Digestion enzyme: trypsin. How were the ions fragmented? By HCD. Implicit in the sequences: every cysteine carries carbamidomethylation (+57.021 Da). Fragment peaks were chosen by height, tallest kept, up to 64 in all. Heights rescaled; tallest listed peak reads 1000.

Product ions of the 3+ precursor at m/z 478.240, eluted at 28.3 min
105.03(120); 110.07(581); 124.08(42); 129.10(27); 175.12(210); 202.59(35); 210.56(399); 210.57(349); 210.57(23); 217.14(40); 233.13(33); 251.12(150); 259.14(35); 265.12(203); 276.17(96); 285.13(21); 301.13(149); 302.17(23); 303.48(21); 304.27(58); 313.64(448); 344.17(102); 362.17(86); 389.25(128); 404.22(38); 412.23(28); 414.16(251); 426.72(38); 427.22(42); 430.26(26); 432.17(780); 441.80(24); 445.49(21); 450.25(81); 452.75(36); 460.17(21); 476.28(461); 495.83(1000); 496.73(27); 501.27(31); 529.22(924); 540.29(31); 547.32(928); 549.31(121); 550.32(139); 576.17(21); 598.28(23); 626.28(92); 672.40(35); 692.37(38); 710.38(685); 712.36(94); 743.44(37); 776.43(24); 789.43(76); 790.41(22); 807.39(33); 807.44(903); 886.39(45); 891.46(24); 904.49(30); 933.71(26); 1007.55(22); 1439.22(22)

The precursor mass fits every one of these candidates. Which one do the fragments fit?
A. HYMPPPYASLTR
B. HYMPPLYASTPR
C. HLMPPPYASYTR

A.

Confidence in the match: 99%
Fragment assignments: {"y5": 547.32, "b4": 529.22, "y7": 807.44, "b3": 432.17, "y6": 710.38, "immonium H": 110.07, "y4": 476.28, "b5²⁺": 313.64, "b3-H2O": 414.16, "y1": 175.12, "b4²⁺": 265.12, "b2": 301.13, "y3": 389.25, "y2": 276.17, "b5": 626.28, "b6²⁺": 362.17, "y7-H2O": 789.43, "b7": 886.39, "y7²⁺": 404.22, "y6-H2O": 692.37, "y8²⁺": 452.75, "y2-NH3": 259.14, "y9²⁺": 501.27, "y8": 904.49, "a5": 598.28, "int SLT": 302.17, "y7-NH3": 790.41}